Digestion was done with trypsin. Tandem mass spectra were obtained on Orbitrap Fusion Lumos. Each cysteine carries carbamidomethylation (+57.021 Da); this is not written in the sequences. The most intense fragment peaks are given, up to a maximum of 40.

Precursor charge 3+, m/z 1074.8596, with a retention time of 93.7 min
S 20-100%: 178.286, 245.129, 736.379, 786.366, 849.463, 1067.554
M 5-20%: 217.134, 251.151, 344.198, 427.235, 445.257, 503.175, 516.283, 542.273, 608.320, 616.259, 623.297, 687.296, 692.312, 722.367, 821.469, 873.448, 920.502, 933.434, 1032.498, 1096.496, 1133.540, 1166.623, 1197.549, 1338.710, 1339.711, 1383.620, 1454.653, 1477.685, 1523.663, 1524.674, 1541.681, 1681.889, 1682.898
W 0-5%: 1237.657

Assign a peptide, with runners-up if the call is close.
AM[Oxidation]HM[Oxidation]LAVFYTGEASPFVTAVPPHLYQIAE
Probability correct: 98%

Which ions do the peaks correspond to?
  1067.554 y9
  736.379 internal-PPHLYQ
  786.366 b7
  245.129 internal-PF
  873.448 y7
  933.434 b8
  217.134 internal-PF-CO
  608.320 internal-PPHLY
  687.296 b6
  445.257 internal-PPHL
  616.259 b5
  1166.623 y10
  503.175 b4
  722.367 b7-CH4SO
  1096.496 b9
  1541.681 b14
  1032.498 b9-CH4SO
  623.297 b6-CH4SO
  251.151 internal-HL
  1524.674 b14-H2O isotope
  1477.685 b14-CH4SO
  1682.898 y15 isotope
  516.283 internal-PFVTA
  1338.710 y12
  1383.620 b12
  344.198 internal-PFV
  1681.889 y15
  1454.653 b13
  1523.663 b14-H2O
  1197.549 b10
  1133.540 b10-CH4SO
  692.312 b12++
  542.273 internal-HLYQ
  1237.657 y11

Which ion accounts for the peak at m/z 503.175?
At m/z 503.175 the ion is b4, which denotes the first 4 residues (AMHM), charge 1+.

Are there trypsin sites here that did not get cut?
None were missed.